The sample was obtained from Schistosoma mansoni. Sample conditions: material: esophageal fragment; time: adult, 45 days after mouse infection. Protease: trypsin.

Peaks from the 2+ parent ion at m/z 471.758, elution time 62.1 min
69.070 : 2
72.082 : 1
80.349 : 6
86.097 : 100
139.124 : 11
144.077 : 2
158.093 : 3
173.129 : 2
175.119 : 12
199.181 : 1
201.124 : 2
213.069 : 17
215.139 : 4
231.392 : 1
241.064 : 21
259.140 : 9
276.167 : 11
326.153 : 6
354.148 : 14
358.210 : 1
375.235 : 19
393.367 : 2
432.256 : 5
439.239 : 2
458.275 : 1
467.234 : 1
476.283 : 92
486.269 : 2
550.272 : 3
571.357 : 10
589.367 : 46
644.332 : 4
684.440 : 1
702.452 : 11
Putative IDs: {"ITDHTSLR": 0.80, "something unlisted": 0.20}
Precursor neutral mass: 941.501 Da
Marked peaks:
69.070 : 2 "?"
72.082 : 1 "?"
80.349 : 6 "?"
86.097 : 100 "Imm-L/I"
139.124 : 11 "?"
144.077 : 2 "?"
158.093 : 3 "y_1-17"
173.129 : 2 "internal SL-28"
175.119 : 12 "y_1"
199.181 : 1 "?"
201.124 : 2 "internal SL"
213.069 : 17 "?"
215.139 : 4 "b_2"
231.392 : 1 "?"
241.064 : 21 "?"
259.140 : 9 "?"
276.167 : 11 "?"
326.153 : 6 "?"
354.148 : 14 "?"
358.210 : 1 "y_3-17"
375.235 : 19 "y_3"
393.367 : 2 "?"
432.256 : 5 "?"
439.239 : 2 "?"
458.275 : 1 "y_4-18"
467.234 : 1 "?"
476.283 : 92 "y_4"
486.269 : 2 "?"
550.272 : 3 "?"
571.357 : 10 "?"
589.367 : 46 "?"
644.332 : 4 "?"
684.440 : 1 "?"
702.452 : 11 "?"